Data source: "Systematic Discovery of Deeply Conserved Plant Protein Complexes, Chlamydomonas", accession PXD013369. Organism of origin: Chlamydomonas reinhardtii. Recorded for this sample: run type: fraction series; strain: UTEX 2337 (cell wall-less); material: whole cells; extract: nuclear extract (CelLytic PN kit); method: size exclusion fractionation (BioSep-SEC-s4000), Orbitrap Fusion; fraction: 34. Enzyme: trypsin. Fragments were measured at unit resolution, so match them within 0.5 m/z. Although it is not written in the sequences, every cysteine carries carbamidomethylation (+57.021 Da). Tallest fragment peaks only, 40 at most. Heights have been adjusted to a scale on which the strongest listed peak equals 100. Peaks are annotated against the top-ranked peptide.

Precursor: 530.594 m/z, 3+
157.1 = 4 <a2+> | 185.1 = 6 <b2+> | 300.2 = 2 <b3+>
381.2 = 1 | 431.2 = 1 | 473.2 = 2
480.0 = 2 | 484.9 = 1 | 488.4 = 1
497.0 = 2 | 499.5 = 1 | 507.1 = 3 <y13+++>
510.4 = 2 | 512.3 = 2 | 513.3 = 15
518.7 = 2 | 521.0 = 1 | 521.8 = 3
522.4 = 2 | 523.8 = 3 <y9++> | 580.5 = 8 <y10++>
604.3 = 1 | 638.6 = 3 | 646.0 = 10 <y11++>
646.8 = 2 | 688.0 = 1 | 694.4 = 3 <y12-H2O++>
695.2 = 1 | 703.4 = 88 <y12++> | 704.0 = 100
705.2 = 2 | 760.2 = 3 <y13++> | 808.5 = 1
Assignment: AIDMLTHGFEWAAK (confidence 0.99)
Elemental formula: C73H108N18O20S
Matched intensity: 46%
Bond coverage: 5 of 13
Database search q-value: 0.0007
Residues whose order the peaks leave open: T6-K14